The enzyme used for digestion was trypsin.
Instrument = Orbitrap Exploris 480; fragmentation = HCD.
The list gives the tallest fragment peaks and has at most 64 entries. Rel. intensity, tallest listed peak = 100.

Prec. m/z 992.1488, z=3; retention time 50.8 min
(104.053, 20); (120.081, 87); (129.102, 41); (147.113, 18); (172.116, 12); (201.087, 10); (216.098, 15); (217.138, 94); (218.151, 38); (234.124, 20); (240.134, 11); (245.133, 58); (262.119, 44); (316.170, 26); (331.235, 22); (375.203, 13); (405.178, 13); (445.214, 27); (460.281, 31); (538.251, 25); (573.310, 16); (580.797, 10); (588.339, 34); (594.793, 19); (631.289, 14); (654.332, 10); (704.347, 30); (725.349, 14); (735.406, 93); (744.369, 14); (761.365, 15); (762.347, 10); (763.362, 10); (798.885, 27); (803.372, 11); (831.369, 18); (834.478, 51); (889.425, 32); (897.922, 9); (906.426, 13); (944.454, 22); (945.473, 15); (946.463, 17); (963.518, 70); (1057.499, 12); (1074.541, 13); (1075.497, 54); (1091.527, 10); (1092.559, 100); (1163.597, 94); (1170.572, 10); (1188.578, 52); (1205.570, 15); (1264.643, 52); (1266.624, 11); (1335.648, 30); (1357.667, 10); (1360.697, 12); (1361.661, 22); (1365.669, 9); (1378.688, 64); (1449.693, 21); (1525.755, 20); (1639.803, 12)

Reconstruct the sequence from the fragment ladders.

The precursor at m/z 992.1488 with charge 3+ has a neutral mass of 2973.425 Da.

y ions, from the C-terminus, starting at water plus a proton (19.018):
y1 147.113: +128.095 = K
y2 218.151: +71.038 = A
y3 331.235: +113.084 = L/I
y4 460.281: +129.046 = E
y5 588.339: +128.058 = Q
y6 735.406: +147.067 = F
y7 834.478: +99.072 = V
y8 963.518: +129.040 = E
y9 1092.559: +129.041 = E
y10 1163.597: +71.038 = A
y11 1264.643: +101.046 = T
y12 1378.688: +114.045 = N
y13 1525.755: +147.067 = F
y14 1639.803: +114.048 = N
Delta (MH+ - last y): 1334.63 = unidentified residues

Starting from a proton (1.007), the b series reads from the N-terminus:
b2 245.133: +244.126 = possibly F + P, or L/I + M
b3 316.170: +71.037 = A
b4 445.214: +129.044 = E
b5 573.310: +128.096 = K
b6 704.347: +131.037 = M
b7 761.365: +57.018 = G
b8 889.425: +128.060 = Q
b(n) 1075.497: +186.072 = possibly W, or A + D, or E + G
b(n) 1188.578: +113.081 = L/I
b(n) 1335.648: +147.070 = F
b(n) 1449.693: +114.045 = N

Putting the steps together: (244.126 Da)AEKMGQ(186.072 Da)LFNFNTAEEVFQELAK. This is not a full sequence. I and L are not distinguished.

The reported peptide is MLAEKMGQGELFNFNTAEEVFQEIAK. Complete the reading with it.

244.126 = ML (calculated 244.125)
186.072 = GE (calculated 186.064)
Total: 2973.425 Da calculated, 2973.425 Da from the precursor.

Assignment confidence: 99%
Peak assignments: 147.113 -> y1 +K | 218.151 -> y2 +A | 331.235 -> y3 +I | 460.281 -> y4 +E | 588.339 -> y5 +Q | 735.406 -> y6 +F | 834.478 -> y7 +V | 963.518 -> y8 +E | 1092.559 -> y9 +E | 1163.597 -> y10 +A | 1264.643 -> y11 +T | 1378.688 -> y12 +N | 1525.755 -> y13 +F | 1639.803 -> y14 +N | 1365.669 -> y24 2+ | 245.133 -> b2 +ML | 316.170 -> b3 +A | 445.214 -> b4 +E | 573.310 -> b5 +K | 704.347 -> b6 +M | 761.365 -> b7 +G | 889.425 -> b8 +Q | 1075.497 -> b10 +GE | 538.251 -> b10 2+ | 1188.578 -> b11 +L | 594.793 -> b11 2+ | 1335.648 -> b12 +F | 1449.693 -> b13 +N | 725.349 -> b13 2+ | 798.885 -> b14 2+ +F | 906.426 -> b16 2+ +NT | 129.102 -> y1-H2O | 1074.541 -> y9-H2O | 1361.661 -> y12-NH3 | 1170.572 -> b11-H2O | 897.922 -> b16-NH3 2+ | 217.138 -> a2 | 201.087 -> internal-AE | 216.098 -> internal-NT | 234.124 -> internal-FN-CO | 262.119 -> internal-FN | 375.203 -> internal-LFN | 405.178 -> internal-FQE | 104.053 -> imm(M) | 120.081 -> imm(F)